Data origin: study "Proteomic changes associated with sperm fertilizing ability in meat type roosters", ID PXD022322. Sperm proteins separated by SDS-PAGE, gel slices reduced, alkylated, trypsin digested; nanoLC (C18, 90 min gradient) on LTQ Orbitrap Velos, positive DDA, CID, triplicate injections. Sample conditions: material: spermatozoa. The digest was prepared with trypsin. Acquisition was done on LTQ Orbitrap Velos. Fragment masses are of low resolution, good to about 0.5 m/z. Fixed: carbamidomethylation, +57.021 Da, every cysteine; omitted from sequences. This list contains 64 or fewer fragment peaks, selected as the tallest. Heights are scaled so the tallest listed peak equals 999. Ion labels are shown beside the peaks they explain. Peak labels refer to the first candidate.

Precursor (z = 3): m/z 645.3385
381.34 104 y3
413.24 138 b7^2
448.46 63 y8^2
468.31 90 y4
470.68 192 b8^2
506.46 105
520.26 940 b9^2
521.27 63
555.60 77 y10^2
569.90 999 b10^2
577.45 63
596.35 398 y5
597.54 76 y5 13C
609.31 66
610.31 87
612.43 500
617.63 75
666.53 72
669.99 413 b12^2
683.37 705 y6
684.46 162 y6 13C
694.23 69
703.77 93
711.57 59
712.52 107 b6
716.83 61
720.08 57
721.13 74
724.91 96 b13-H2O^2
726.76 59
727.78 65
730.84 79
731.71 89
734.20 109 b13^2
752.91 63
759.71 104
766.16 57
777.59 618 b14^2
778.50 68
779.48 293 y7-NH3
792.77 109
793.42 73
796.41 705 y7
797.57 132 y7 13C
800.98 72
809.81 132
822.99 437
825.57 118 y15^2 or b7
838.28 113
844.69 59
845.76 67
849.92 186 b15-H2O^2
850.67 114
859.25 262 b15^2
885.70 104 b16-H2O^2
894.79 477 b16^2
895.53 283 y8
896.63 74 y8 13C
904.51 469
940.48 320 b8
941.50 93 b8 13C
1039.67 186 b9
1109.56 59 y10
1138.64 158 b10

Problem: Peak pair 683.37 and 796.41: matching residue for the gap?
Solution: The match is leucine or isoleucine (L/I): gap 113.04, residue mass 113.08.

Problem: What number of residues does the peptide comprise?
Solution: 17 residues.

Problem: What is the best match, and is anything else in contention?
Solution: HFIEQGIDVVLSQSYAK
Estimated probability: 99%
Next best: n/a

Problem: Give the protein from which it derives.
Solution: Aspartate aminotransferase, mitochondrial (GOT2, P00508), residues 256 to 272.

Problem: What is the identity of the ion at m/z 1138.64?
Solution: m/z 1138.64 is identified as b10, representing the first 10 residues (HFIEQGIDVV), charge 1+.